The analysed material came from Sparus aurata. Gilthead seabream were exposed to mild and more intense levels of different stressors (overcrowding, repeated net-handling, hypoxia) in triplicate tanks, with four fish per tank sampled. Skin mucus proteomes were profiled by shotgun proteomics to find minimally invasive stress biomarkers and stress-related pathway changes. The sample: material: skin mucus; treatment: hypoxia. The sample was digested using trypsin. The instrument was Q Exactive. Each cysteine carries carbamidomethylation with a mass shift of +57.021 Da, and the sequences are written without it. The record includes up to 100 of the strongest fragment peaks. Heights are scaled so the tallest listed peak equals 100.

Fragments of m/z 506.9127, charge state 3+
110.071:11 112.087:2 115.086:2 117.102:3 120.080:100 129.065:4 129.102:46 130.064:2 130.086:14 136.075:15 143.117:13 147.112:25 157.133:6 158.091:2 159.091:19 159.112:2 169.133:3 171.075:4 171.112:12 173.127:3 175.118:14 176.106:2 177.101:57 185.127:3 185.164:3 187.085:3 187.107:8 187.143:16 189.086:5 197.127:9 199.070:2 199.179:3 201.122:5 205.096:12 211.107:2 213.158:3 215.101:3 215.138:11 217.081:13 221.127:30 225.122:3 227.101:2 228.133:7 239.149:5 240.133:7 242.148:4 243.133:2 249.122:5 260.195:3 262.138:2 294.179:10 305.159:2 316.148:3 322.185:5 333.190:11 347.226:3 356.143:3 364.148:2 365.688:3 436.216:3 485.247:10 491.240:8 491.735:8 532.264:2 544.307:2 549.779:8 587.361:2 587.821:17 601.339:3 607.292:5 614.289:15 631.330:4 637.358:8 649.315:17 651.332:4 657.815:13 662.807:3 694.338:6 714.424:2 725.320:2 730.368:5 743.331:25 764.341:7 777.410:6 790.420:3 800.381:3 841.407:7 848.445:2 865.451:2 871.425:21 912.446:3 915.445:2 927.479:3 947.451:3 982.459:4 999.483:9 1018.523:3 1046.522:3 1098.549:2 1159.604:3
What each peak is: 175.118 (y1 +R), 322.185 (y2 +F), 485.247 (y3 +Y), 614.289 (y4 +E), 743.331 (y5 +E), 871.425 (y6 +K), 436.216 (y6(2+)), 999.483 (y7 +Q), 1098.549 (y8 +V), 549.779 (y8(2+)), 607.292 (y9(2+) +D), 657.815 (y10(2+) +T), 205.096 (b2 +GF), 158.091 (y1-17), 305.159 (y2-17), 725.320 (y5-18), 982.459 (y7-17), 491.240 (y7-18(2+)), 491.735 (y7-17(2+)), 187.085 (b2-18), 177.101 (a2), 187.107 (internal DV-28), 189.086 (internal TD-28), 199.070 (internal TD-18), 215.101 (internal DV), 217.081 (internal TD), 221.127 (internal FT-28), 228.133 (internal VQ), 249.122 (internal FT), 316.148 (internal TDV), 364.148 (internal FTD), 112.087 (immonium R-17), 120.080 (immonium F), 136.075 (immonium Y)
Peptide matches: {"GFTDVQKEEYFR": "99%"}
Modifications: none
Theoretical neutral mass: 1517.7151 Da
Precursor mass error: +0.8 ppm
Bonds covered: 10 of 11
Measured neutral mass: 1517.716 Da
Order not shown by the fragments: G1-F2